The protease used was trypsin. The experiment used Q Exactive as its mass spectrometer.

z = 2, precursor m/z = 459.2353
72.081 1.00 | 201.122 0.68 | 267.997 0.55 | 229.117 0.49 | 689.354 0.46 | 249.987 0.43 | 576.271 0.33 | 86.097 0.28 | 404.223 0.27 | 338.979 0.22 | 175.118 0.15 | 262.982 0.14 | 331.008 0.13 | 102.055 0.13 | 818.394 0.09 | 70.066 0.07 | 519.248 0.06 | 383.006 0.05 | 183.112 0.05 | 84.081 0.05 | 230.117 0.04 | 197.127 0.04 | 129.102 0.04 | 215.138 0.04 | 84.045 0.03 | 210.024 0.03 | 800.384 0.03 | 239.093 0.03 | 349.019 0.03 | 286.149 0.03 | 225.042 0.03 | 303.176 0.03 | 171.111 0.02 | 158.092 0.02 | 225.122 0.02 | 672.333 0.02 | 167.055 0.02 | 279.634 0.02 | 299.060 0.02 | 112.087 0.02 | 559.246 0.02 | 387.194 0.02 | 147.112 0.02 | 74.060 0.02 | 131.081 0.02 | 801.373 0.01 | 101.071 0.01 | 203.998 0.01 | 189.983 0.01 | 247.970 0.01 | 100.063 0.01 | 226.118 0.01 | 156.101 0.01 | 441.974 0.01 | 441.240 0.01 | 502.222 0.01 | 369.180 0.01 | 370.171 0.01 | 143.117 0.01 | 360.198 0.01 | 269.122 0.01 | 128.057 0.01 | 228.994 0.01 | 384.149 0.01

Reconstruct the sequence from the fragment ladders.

The precursor ion (m/z 459.2353, charge 2+) has a neutral mass of 916.456 Da.

Stepping through the y ions from the C-terminus, beginning from water plus a proton (19.018):
y1 175.118: +156.100 = R
y2 303.176: +128.058 = Q
y3 404.223: +101.047 = T
y4 519.248: +115.025 = D
y5 576.271: +57.023 = G
y6 689.354: +113.083 = L/I
y7 818.394: +129.040 = E
From the final y ion to the full peptide (MH+): 99.07 = V

The matched peptide is VELGDTQR, calculated mass 916.461 Da. These steps cannot tell L from I.

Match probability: 99%
Peak labels:
  72.081 V immonium
  74.060 T immonium
  84.045 E-H2O immonium
  86.097 L/I immonium
  101.071 Q immonium
  102.055 E immonium
  112.087 R-NH3 immonium
  143.117 int. LG-CO
  158.092 y1-NH3
  171.111 int. LG
  175.118 y1
  201.122 a2
  229.117 b2
  279.634 y5-H2O^2
  286.149 y2-NH3
  303.176 y2
  387.194 y3-NH3
  404.223 y3
  502.222 y4-NH3
  519.248 y4
  559.246 y5-NH3
  576.271 y5
  672.333 y6-NH3
  689.354 y6
  800.384 y7-H2O
  801.373 y7-NH3
  818.394 y7